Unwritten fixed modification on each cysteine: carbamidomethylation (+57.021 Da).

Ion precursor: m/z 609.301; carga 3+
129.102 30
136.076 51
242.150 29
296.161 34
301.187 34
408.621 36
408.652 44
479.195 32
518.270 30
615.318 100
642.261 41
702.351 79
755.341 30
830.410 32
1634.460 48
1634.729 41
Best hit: PYM[+15.9949]AYLQIQSPAGQSR [fairly confident, 85%]
PTMs: oxidation on M3
Share of listed intensity explained: 61%
Cleavages seen: 7 of 15
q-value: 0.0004
From protein: Cathepsin G (CTSG, P08311)
Location: 33-48
Organism: Homo sapiens
Precursor neutral mass: 1824.881 Da
Stretches of unproven order: P1-A4, Q7-I8, A12-R16
Annotation:
m/z 136.076: imm(Y)
m/z 242.150: LQ internal
m/z 479.195: b4
m/z 518.270: y5
m/z 615.318: y6
m/z 642.261: b5
m/z 702.351: y7
m/z 755.341: b6
m/z 830.410: y8

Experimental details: The biological material was derived from Homo sapiens. The sample: material: neutrophil extracellular trap proteins (nuclease-released); treatment: PMA (phorbol 12-myristate 13-acetate); dose: 50 nM; time: 4 h stimulation; medium: RPMI 1640 with 2% human AB serum. The digest was prepared with trypsin. Source instrument: Q Exactive.